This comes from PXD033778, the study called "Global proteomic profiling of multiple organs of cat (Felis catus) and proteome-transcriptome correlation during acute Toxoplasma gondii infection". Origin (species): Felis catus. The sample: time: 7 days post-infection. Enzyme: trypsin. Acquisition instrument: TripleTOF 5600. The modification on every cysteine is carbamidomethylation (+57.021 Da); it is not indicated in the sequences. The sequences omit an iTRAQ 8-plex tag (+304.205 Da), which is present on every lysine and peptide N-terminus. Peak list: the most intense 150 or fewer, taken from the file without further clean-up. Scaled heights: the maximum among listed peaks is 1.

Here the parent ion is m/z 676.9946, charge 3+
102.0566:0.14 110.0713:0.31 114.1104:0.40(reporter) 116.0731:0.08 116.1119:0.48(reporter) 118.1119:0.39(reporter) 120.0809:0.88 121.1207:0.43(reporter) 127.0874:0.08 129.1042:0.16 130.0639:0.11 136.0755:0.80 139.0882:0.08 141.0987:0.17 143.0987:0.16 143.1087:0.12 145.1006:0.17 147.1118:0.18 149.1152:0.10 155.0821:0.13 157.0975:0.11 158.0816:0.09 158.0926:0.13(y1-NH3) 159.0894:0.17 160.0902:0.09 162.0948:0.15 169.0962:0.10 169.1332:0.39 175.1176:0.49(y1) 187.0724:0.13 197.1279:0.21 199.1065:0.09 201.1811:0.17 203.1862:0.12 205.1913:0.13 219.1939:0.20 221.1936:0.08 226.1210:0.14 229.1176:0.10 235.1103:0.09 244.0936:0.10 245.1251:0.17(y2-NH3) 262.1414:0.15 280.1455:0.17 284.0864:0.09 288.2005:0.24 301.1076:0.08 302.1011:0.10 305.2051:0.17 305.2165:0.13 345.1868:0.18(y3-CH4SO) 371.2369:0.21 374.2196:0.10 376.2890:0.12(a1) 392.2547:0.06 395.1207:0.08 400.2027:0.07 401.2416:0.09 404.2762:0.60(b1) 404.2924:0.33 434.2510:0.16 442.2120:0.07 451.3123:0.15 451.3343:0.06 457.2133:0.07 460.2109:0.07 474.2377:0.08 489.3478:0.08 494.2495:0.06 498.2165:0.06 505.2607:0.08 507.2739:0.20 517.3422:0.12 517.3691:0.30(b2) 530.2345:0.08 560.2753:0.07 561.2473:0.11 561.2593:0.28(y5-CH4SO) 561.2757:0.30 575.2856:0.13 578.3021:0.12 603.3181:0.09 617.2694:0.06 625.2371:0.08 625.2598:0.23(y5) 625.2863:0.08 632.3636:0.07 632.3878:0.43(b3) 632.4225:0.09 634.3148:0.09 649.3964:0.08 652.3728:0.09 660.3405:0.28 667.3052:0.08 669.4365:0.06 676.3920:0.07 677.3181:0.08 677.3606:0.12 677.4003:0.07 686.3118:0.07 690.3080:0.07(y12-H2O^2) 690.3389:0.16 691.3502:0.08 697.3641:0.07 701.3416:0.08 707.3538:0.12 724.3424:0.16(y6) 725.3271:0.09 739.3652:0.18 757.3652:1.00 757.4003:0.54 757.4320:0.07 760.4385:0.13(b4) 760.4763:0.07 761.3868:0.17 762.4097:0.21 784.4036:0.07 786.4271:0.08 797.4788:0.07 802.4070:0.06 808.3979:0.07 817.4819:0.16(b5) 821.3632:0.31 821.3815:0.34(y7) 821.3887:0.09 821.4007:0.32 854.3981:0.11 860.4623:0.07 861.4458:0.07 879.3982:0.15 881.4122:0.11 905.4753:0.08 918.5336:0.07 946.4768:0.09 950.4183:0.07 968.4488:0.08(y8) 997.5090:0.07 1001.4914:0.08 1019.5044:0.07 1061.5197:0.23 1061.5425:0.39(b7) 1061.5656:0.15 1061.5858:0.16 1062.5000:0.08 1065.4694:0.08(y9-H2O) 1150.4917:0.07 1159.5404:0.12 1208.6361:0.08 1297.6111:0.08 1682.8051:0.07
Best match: VLDQGEDFPVSEM[Oxidation]SR
Conf.: 99%
Theoretical neutral mass: 2027.9777 Da | Share of listed intensity explained: 25% | Cleavages seen: 10 of 14 | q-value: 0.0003 | From protein: Endoplasmic reticulum resident protein 29 (ERP29, A0ABI8AEB0) | Position in protein: 209-223 | Precursor neutral mass: 2027.962 Da